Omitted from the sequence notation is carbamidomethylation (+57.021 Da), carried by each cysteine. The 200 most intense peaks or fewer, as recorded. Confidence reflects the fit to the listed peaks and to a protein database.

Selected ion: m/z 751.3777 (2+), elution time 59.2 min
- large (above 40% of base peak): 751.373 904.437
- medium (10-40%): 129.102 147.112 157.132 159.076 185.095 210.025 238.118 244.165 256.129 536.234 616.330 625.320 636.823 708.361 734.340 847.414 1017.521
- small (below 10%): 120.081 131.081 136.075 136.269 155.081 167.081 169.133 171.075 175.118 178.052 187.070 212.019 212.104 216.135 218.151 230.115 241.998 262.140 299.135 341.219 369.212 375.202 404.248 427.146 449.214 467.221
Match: SAAPSALGSGSPDSVAK - very high, 99%
Modifications: none | Monoisotopic mass: 1500.7420 Da | Mass error: -0.8 ppm | Matched intensity: 60% | Bond coverage: 9 of 16 | Precursor neutral mass: 1500.741 Da | Order not fixed by the main ion series: S1-A2, P4-A6, S9-S11, P12-D13, S14-V15
Marked peaks:
ion	m/z
p^2+	751.373
y10	904.437
internal APS	256.129
y6	616.330
y11	1017.521
internal APS-H2O	238.118
b2	159.076
y14^2+	636.823
y9	847.414
y1-H2O	129.102
y1	147.112
y4	404.248
a2	131.081
b6-H2O	467.221
b3	230.115
internal PSAL	369.212
b3-H2O	212.104
y2	218.151

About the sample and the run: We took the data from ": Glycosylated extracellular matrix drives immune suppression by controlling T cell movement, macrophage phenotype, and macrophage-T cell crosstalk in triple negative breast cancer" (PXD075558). The origin of the sample is Homo sapiens. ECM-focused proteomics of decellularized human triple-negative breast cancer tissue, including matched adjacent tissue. Digested with trypsin. What were the spectra measured on? Q Exactive.